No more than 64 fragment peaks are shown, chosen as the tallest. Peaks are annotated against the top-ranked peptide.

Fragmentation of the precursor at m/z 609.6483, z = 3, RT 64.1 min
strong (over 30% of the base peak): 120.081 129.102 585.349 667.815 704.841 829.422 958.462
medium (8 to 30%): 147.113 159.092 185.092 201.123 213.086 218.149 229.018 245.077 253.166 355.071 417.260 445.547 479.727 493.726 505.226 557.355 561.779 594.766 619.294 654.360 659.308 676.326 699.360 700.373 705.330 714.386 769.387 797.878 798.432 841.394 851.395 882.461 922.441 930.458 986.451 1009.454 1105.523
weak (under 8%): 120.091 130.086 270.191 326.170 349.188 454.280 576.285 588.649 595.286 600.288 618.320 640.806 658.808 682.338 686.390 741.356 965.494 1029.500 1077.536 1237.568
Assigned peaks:
129.102 → y1-H2O
130.086 → y1-NH3
147.113 → y1
201.123 → a2
454.280 → y4
654.360 → y6
682.338 → b6-NH3
699.360 → b6
769.387 → y7
798.432 → b7
882.461 → y8
1029.500 → y9
Candidates:
1) DLKLDNVM[Oxidation]LDAEGHIK (prob. 0.90)
Chemical formula: C78H131N21O27S
Theoretical neutral mass: 1825.9244 Da
Mass error: -0.7 ppm
Protein: Protein kinase C gamma type (PRKCG, P05129)
Observed mass: 1825.923 Da
Order not shown by the fragments: D1-N6, A11-E12, G13-I15
Probable co-eluting peptide: LRFPAEDEFPDLSAHNNHMAK (4+, m/z 610.54): y2 218.149, b2 270.191, y3 349.188, b3 417.260, b5 585.349, y5 600.288, b7 829.422, y7 851.395, b8 958.462, b9 1105.523, y11 1237.568

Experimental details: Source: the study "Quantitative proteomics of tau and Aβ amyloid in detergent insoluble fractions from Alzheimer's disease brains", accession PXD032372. Source species: Homo sapiens. Recorded for this sample: material: frontal cortex; clinical group: Alzheimer's disease. Peptides were produced with trypsin as the protease. Setup: Orbitrap Eclipse, HCD.